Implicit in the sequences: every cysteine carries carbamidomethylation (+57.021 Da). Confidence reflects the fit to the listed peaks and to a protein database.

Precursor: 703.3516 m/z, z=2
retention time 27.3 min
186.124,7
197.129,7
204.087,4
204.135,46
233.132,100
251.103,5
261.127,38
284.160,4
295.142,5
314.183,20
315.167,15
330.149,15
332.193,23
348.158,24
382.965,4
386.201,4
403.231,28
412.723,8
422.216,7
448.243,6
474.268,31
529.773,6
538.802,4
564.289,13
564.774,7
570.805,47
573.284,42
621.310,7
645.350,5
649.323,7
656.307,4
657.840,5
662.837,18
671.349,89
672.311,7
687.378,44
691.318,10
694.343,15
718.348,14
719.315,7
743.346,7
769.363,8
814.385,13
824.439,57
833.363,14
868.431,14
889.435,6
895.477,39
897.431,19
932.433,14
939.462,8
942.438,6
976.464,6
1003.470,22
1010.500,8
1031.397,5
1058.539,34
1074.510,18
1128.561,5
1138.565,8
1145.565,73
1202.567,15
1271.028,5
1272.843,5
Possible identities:
1) M[Oxidation]ISYAHNVAAQGK (prob. 99%)
Monoisotopic mass: 1404.6820 Da | Mass error: +4.7 ppm | Bonds covered: 10 of 12 | Protein match: Rab GDP dissociation inhibitor alpha (GDI1, P31150) | Residues: 336-348 | Taxon: Homo sapiens | Observed mass: 1404.689 Da | Order taken from the database: M1-I2, G12-K13
Annotated peaks: a2 at 233.132; precursor-CH4SO^2 at 671.349; y11 at 1145.565; y8 at 824.439; y2 at 204.135; y7 at 687.378; y11^2 at 573.284; y9 at 895.477; b2 at 261.127; y10 at 1058.539; y5 at 474.268; y4 at 403.231; b3 at 348.158; y3 at 332.193; b9 at 1003.470; y3-H2O at 314.183; b10 at 1074.510; y3-NH3 at 315.167; precursor-H2O^2 at 694.343; b11 at 1202.567; b3-H2O at 330.149; b8-CH4SO at 868.431; b8 at 932.433; b7 at 833.363; y11-H2O^2 at 564.289; b7-CH4SO at 769.363; b11-CH4SO at 1138.565; y8^2 at 412.723; b10-CH4SO at 1010.500; internal AHNV at 422.216; b2-CH4SO at 197.129; y12-NH3^2 at 621.310; y2-H2O at 186.124; b6 at 719.315; y11-NH3^2 at 564.774; y9^2 at 448.243; y10^2 at 529.773; internal SY at 251.103; b3-CH4SO at 284.160; y4-NH3 at 386.201

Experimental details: organism=Homo sapiens. Experimental condition: run type: fraction series; material: cell lysate tryptic digest; method: 2D SCX-RP UHPLC-MS/MS, short gradients; fraction: SCX 100 mM salt step. Ions fragmented via HCD.